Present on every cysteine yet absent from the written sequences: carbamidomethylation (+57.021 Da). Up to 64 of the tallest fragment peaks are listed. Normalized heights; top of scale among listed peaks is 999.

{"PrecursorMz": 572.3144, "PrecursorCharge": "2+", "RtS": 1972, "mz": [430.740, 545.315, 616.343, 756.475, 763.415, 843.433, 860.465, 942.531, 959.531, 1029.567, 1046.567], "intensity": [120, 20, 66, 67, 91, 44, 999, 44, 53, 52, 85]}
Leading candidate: PSVPFAEQLR (high, 99%)
Chemical formula: C52H82N14O15
Theoretical neutral mass: 1142.6084 Da
Precursor error: +5.1 ppm
Matched intensity: 90%
Neutral mass: 1142.614 Da
Ions assigned: [(545.315, "y4"), (616.343, "y5"), (763.415, "y6"), (860.465, "y7"), (430.740, "y7++"), (959.531, "y8"), (1046.567, "y9"), (843.433, "y7-NH3")]

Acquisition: The sample originates from Arabidopsis thaliana. The study asks how loss of ABC1 atypical kinases changes the protein composition of chloroplast plastoglobules and thylakoids in Arabidopsis. Wild type and null mutants abc1k1, abc1k3 and abc1k6 were grown on soil, and plastoglobule and thylakoid proteins were separated on two gels (biological replicates). Each lane was cut into gel slices and analysed by label-free LC-MS/MS. Sample details: strain: Col-0; time: 2.5 weeks growth; medium: soil, 16 hour photoperiod. Protein cleavage by trypsin. The data come from Q Exactive.